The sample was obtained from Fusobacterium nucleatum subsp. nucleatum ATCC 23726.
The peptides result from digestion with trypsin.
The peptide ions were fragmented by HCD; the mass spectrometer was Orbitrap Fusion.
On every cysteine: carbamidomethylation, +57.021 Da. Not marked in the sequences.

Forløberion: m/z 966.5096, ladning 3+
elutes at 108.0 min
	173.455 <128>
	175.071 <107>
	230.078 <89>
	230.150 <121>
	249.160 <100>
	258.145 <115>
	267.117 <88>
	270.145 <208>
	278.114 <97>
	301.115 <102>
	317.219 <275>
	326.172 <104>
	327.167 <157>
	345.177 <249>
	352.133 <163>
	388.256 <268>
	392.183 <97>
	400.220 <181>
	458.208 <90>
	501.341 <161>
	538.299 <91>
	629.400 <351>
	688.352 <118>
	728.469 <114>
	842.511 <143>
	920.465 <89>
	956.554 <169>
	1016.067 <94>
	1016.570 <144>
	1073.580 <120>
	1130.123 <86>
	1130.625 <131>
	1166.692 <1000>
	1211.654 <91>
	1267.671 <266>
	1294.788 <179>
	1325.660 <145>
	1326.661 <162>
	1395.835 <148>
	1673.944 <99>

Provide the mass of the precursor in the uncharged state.
2896.507 Da, found by subtracting 1.00728 from the m/z and multiplying the difference by 3.

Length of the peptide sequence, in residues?
It has 28 residues.

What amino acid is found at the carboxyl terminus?
Lysine, i.e. K.

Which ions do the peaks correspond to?
317.22 y3; 388.26 y4; 501.34 y5; 629.40 y7; 728.47 y8; 842.51 y9; 956.55 y10; 1166.69 y12; 1294.79 y13; 1395.84 y14; 1016.07 y20^2+; 1073.58 y21^2+; 1130.12 y22^2+; 1211.65 y23^2+; 175.07 b2; 345.18 b4; 270.15 b3-H2O; 327.17 b4-H2O; 458.21 b5-H2O; 230.15 internal-TK; 258.15 internal-SIG; 278.11 internal-NY; 352.13 internal-GMY; 392.18 internal-YLD; 538.30 internal-PINNV; 1016.57 y20^2+ iso1; 1130.63 y22^2+ iso1

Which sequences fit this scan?
SSIGMYLDTSGINYTKPINNVGALAGLK
Probability: 0.99

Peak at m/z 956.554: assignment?
That's y10 at m/z 956.554, in other words the last 10 residues (NNVGALAGLK), charge 1+.

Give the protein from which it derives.
Autotransporter beta-domain protein (HMPREF0397_1283, D5RDJ8), residues 1895 to 1922.